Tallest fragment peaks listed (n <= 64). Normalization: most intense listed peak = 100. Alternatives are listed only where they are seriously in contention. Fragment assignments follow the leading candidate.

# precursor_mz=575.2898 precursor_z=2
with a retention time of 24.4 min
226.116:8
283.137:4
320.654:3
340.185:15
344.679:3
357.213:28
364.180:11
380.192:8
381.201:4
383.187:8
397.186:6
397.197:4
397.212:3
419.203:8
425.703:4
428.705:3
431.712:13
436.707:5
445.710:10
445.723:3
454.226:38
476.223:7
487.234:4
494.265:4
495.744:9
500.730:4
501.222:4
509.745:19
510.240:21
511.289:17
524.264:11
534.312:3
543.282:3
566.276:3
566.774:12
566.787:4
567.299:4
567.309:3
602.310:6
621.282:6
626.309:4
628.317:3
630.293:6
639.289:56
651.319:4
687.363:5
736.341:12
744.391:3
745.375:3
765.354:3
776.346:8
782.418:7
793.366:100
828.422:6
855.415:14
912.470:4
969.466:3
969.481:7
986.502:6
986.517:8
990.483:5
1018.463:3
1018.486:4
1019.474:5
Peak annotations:
357.213,y3
511.289,y5
626.309,y6
782.418,y7
986.502,y9
524.264,b4
639.289,b5
736.341,b6
793.366,b7
397.186,b7++
445.710,b8++
1018.463,b9
509.745,b9++
340.185,y3-NH3
397.212,y4-NH3
494.265,y5-NH3
912.470,y8-NH3
969.481,y9-NH3
621.282,b5-H2O
776.346,b7-NH3
436.707,b8-H2O++
500.730,b9-H2O++
501.222,b9-NH3++
990.483,a9
566.276,precursor-H2O++
566.774,precursor-NH3++
380.192,PGPQ internal
419.203,FRD internal
476.223,GFRD internal
Suggested sequence: YGFRDPGPQL, probability 0.99
PTMs: none
Chemical formula: C53H76N14O15
Theoretical neutral mass: 1148.5615 Da
Intensity explained: 62%
Protein's organism: Mus musculus
Measured neutral mass: 1148.565 Da
Residues the ladder does not order: G2-F3

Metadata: Origin (species): Mus musculus. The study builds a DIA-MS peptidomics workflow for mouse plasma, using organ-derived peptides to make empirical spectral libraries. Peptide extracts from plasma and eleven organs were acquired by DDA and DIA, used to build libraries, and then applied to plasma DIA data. Sample details: material: pancreas; extract: endogenous peptide extract. The peptides went into the measurement without being digested by a protease. The peptides were measured on timsTOF HT.